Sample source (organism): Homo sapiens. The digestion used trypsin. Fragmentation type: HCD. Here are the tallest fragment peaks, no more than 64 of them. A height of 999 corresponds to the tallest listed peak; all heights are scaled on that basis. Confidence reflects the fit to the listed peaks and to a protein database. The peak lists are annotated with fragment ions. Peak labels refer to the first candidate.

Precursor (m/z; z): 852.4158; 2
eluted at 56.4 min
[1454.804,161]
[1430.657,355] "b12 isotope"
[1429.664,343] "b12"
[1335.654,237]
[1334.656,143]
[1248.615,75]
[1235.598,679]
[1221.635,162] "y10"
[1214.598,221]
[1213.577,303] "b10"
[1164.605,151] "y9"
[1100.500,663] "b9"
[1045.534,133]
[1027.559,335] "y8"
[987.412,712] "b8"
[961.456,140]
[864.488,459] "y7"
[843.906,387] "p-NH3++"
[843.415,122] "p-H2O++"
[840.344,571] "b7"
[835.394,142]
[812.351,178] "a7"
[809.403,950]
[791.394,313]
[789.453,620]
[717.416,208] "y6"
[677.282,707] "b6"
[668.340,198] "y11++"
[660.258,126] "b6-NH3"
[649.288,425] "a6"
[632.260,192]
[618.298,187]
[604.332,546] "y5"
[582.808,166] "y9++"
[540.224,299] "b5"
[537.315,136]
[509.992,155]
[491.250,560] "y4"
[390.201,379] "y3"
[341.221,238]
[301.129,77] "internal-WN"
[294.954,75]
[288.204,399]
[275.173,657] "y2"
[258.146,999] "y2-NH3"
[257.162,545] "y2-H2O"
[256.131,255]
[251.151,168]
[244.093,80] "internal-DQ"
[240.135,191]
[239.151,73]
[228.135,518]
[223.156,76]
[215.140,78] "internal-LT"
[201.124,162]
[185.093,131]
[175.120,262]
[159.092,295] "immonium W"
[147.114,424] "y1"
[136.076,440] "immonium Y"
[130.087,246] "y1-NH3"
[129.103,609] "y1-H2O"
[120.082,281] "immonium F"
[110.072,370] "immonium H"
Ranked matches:
1. [-17.0265]-QAWNGHYFILTDQK - confident
Modifications: cyclisation to pyroglutamate on the N-terminus
Calculated mass: 1702.8104 Da
Mass error: +3.9 ppm
Bonds covered: 11 of 13
Source protein: FAD-dependent oxidoreductase domain-containing protein 2 (FOXRED2, Q8IWF2)
Residues: 156-169
Taxon: Homo sapiens
Neutral mass: 1702.817 Da
Order taken from the database: Q1-W3